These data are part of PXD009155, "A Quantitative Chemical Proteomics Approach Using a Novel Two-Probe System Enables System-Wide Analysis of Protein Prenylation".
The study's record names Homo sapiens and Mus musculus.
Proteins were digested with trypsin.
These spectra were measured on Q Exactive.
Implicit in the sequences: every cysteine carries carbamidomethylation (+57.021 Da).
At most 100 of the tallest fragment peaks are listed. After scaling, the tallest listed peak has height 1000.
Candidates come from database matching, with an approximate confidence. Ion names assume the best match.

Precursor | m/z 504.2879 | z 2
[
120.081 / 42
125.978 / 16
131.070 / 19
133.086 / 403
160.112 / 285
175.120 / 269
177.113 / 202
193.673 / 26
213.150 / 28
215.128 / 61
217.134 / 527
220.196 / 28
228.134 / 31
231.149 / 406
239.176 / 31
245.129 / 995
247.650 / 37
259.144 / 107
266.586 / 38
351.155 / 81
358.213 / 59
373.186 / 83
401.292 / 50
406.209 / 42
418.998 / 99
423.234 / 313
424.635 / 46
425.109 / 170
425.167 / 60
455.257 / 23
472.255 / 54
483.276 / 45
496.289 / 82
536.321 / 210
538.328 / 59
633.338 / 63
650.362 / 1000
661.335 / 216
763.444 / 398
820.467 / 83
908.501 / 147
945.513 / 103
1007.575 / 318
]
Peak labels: 175.120 y1 | 650.362 y5 | 763.444 y6 | 245.129 b2 | 358.213 b3 | 633.338 b5 | 217.134 a2 | 120.081 immonium F
Best candidate: MILQFISR
Chance of being right: 90%
Precursor mass error: -2.1 ppm
Explained intensity: 46%
Bonds covered: 4 of 7
Cleavage: one end was not made by the enzyme